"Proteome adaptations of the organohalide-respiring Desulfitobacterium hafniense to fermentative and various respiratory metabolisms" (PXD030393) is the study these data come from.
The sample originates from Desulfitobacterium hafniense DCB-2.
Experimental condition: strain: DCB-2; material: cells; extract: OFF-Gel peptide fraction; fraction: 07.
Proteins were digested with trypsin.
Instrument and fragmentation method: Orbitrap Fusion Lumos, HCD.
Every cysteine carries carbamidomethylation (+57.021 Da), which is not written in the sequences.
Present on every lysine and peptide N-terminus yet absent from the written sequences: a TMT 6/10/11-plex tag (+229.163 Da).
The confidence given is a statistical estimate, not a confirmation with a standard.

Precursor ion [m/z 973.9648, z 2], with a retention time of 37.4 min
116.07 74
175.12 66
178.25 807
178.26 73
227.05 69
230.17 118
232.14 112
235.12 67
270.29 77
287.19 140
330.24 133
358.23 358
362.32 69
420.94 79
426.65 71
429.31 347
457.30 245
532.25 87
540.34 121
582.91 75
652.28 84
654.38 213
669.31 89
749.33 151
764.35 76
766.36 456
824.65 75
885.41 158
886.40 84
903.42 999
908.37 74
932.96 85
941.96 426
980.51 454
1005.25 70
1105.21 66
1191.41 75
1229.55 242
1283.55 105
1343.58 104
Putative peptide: GAVM[Oxidation]NPNDHPHGGGEGR
Chance of being right: 99%
Theoretical neutral mass: 1945.9016 Da
Error: +6.9 ppm
Intensity explained: 72%
Backbone bonds with an ion: 11 of 16
Organism: Desulfitobacterium hafniense
Neutral mass: 1945.915 Da
Residues the ladder does not order: P6-D8, G12-E15
Labelled peaks:
116.07 74 none
175.12 66 y1
178.25 807 none
178.26 73 none
227.05 69 none
230.17 118 whole tag
232.14 112 y2
235.12 67 int(HP)
270.29 77 none
287.19 140 b1
330.24 133 a2
358.23 358 b2
362.32 69 none
420.94 79 none
426.65 71 none
429.31 347 a3
457.30 245 b3
532.25 87 y6
540.34 121 b4-CH4SO
582.91 75 none
652.28 84 y7-NH3
654.38 213 b5-CH4SO
669.31 89 y7
749.33 151 y8-NH3
764.35 76 none
766.36 456 y8
824.65 75 none
885.41 158 y9-H2O
886.40 84 y9-NH3
903.42 999 y9
908.37 74 none
932.96 85 none
941.96 426 precursor-CH4SO++
980.51 454 b8-CH4SO
1005.25 70 none
1105.21 66 none
1191.41 75 none
1229.55 242 y12
1283.55 105 none
1343.58 104 y13